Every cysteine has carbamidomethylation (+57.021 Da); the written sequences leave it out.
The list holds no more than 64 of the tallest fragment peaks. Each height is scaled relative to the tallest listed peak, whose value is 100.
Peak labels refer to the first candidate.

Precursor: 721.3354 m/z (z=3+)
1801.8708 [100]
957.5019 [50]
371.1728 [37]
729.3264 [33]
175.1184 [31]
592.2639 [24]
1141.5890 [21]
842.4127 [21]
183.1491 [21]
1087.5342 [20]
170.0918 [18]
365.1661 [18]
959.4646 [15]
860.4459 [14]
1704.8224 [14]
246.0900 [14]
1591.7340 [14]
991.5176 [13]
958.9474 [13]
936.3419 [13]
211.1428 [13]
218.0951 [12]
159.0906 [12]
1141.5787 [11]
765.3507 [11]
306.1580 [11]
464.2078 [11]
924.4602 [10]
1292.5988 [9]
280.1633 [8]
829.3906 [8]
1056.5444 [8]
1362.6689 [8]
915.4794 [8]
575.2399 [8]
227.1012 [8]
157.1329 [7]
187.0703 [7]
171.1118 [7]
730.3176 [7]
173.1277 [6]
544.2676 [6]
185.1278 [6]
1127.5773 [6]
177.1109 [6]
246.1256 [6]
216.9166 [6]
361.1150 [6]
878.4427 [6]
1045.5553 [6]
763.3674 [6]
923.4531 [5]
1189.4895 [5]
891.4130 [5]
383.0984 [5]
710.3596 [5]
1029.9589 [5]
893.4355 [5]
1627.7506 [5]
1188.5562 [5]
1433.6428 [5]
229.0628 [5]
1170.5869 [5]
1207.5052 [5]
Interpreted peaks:
175.1184	y_1
464.2078	y_4
592.2639	y_5
729.3264	y_6
365.1661	y_6++
842.4127	y_7
1056.5444	y_9
1127.5773	y_10
1591.7340	y_14
1704.8224	y_15
1801.8708	y_16
958.9474	y_17++
246.0900	b_2
361.1150	b_3
936.3419	b_8
1207.5052	b_11
575.2399	y_5-NH3
229.0628	b_2-NH3
1189.4895	b_11-H2O
218.0951	a_2
171.1118	internal-VA
183.1491	internal-PL-CO
211.1428	internal-PL
Interpretation: NMDPLNDNVATLLHQSSDR with a sodium ion in place of a proton (+21.982 Da); the site is not settled
Confidence: 0.90

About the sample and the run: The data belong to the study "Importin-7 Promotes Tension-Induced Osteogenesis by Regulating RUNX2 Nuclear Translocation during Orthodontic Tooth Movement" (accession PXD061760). The sample originates from Rattus norvegicus. Sample details: material: bone marrow mesenchymal stem cells (lysate); pull-down: anti-IPO7 antibody; extract: immunoprecipitate. Digestion was done with trypsin. Measured on Q Exactive. Charge deconvolution was applied to those fragments whose charge was readable.